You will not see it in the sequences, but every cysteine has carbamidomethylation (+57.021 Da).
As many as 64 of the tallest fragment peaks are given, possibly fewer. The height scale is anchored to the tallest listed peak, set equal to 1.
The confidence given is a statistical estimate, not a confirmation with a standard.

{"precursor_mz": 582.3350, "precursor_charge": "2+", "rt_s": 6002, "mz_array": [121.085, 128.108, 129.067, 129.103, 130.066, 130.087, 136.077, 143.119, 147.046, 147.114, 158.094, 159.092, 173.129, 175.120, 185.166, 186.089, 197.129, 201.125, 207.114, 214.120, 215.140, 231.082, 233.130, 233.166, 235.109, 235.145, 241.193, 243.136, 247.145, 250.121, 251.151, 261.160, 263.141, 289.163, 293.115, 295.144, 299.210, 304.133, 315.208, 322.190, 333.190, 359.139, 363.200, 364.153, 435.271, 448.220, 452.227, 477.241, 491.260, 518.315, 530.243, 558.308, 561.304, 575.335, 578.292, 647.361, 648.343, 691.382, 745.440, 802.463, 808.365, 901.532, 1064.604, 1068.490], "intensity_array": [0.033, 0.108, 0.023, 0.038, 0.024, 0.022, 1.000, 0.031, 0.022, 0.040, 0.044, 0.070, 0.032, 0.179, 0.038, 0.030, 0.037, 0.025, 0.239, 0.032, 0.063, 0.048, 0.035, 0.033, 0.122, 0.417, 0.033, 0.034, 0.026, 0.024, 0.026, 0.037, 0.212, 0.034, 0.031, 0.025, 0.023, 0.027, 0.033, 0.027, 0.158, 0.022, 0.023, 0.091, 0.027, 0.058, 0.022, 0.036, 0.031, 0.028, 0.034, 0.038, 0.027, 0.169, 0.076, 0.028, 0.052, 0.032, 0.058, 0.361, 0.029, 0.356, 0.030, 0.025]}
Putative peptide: VYVGGLPFGVR
Probability correct: 99%
Chemical formula: C56H86N14O13
Calculated monoisotopic mass: 1162.6499 Da
Precursor error: +4.8 ppm
Explained intensity: 56%
Backbone bonds with an ion: 6 of 10
Peaks accounted for: Y immonium 136.077, y1-NH3 158.094, y1 175.120, int(VGG) 214.120, a2 235.145, b2 263.141, y5-NH3 558.308, y5 575.335, y7 745.440, y8 802.463, y9 901.532, y10 1064.604

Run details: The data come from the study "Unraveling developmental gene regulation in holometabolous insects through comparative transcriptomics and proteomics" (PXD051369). Biological source: Bombyx mori. Recorded for this sample: material: whole animal; time: egg, freshly laid (white); stage: egg. Proteins were subjected to digestion with trypsin. How were the spectra acquired? On Orbitrap Exploris 480, using HCD.